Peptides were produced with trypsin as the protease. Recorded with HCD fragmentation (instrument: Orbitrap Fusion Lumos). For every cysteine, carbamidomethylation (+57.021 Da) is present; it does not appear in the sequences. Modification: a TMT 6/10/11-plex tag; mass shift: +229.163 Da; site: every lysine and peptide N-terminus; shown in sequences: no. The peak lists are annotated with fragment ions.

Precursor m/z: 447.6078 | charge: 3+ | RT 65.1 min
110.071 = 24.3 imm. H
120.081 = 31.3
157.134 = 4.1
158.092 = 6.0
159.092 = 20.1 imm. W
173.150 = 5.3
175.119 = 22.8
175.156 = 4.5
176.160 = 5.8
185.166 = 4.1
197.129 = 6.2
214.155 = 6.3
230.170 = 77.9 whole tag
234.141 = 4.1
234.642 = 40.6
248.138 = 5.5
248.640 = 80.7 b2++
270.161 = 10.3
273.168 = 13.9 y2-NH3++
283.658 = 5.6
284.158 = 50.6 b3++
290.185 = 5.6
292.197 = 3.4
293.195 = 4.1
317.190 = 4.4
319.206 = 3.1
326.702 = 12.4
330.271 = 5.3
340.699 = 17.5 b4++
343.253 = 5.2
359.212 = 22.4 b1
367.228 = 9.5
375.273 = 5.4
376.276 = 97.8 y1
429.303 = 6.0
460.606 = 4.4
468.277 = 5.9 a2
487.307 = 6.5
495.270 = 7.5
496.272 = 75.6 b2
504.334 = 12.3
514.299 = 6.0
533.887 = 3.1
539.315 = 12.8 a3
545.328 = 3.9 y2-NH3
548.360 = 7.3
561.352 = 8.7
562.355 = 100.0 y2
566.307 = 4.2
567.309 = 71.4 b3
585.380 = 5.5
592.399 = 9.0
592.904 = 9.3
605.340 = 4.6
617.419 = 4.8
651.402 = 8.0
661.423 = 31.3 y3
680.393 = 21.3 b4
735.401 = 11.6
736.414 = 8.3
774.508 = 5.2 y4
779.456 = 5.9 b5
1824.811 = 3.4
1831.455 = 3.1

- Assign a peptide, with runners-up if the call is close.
  EHALVWK, high

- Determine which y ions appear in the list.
  y1, y2, y3 and y4.

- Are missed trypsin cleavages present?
  Missed cleavages: none.